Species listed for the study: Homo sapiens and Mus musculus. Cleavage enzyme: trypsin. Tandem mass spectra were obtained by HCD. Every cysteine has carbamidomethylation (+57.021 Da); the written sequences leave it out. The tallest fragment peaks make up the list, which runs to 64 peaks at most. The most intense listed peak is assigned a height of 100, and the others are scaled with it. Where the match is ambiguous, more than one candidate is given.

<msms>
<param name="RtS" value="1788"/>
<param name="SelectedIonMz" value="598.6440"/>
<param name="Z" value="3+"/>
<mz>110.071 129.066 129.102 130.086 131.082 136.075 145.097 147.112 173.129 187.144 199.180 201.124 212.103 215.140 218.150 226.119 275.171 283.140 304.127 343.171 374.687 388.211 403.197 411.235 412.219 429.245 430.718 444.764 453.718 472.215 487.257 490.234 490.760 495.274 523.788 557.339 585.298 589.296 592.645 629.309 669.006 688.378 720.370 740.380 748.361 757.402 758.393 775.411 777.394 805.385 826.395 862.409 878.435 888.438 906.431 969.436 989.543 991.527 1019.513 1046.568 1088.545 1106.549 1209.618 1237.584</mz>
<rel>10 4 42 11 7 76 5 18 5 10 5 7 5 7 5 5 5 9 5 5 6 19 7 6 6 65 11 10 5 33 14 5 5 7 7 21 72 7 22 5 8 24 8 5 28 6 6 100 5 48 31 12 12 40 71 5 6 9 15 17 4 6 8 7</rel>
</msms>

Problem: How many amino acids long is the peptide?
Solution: A total of 16 residues.

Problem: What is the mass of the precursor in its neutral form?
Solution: It comes to 1792.910 Da, via (m/z − 1.00728) × 3.

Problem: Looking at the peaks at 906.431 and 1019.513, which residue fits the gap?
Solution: Observed difference: 113.082. Matching residue: leucine or isoleucine (L/I). Residue mass: 113.084.

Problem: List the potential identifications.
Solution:
1. RGEEIYGTISMKPNAK: 99%

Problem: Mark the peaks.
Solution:
129.102	y1-H2O
130.086	y1-NH3
136.075	Imm-Y
147.112	y1
187.144	int. TI-CO
201.124	y2-NH3
212.103	int. PN
215.140	int. TI
218.150	y2
283.140	int. PNA
343.171	b3
374.687	b6^2
388.211	y7^2
403.197	b7^2
411.235	y4-H2O
412.219	y4-NH3
429.245	y4
453.718	b8^2
472.215	b4
495.274	y9^2
523.788	y10^2
557.339	y5
585.298	b5
592.645	p-H2O^3
688.378	y6
720.370	a6
748.361	b6
757.402	y7-H2O
758.393	y7-NH3
775.411	y7
777.394	a7
805.385	b7
878.435	a8
906.431	b8
989.543	y9
1019.513	b9
1046.568	y10
1088.545	b10-H2O
1106.549	b10
1209.618	y11
1237.584	b11

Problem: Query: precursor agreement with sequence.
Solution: m/z (calc) = 598.6453; error = -2.2 ppm.

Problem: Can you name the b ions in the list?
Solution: b3, b4, b5, b6, b7, b8, b9, b10 and b11.

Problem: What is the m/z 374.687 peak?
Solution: That peak, m/z 374.687, is b6^2: the first 6 residues (RGEEIY), charge 2+.